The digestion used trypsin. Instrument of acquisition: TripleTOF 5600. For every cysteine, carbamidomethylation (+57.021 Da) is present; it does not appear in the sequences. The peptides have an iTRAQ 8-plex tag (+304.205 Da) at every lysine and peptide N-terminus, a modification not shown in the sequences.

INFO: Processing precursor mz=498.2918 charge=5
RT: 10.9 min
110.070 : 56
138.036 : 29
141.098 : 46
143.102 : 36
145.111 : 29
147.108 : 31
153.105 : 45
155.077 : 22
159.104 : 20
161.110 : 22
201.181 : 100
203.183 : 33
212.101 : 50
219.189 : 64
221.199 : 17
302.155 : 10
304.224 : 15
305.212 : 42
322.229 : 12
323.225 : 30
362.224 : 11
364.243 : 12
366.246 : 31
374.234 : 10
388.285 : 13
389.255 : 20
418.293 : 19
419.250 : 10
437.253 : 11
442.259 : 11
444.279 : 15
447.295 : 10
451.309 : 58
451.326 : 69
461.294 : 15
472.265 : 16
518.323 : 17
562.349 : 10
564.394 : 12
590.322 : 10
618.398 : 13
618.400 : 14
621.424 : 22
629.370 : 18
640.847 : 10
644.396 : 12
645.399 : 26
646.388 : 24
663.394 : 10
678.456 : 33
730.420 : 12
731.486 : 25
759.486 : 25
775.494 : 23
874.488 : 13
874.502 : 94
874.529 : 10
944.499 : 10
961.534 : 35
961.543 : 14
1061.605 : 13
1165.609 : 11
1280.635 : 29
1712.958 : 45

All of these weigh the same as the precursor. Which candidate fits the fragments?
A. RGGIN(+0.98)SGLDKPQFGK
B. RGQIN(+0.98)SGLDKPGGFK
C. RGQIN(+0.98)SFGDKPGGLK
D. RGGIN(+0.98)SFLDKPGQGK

Answer: C

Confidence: confident
Fragment assignments: 212.101 [internal PGG] | 305.212 [whole tag] | 451.326 [y1] | 472.265 [b6-H2O^2] | 564.394 [y2] | 618.398 [a3] | 621.424 [y3] | 629.370 [b3-NH3] | 646.388 [b3] | 678.456 [y4] | 759.486 [b4] | 775.494 [y5] | 874.502 [b5] | 944.499 [b6-NH3] | 961.534 [b6] | 1165.609 [b8] | 1280.635 [b9] | 1712.958 [b10]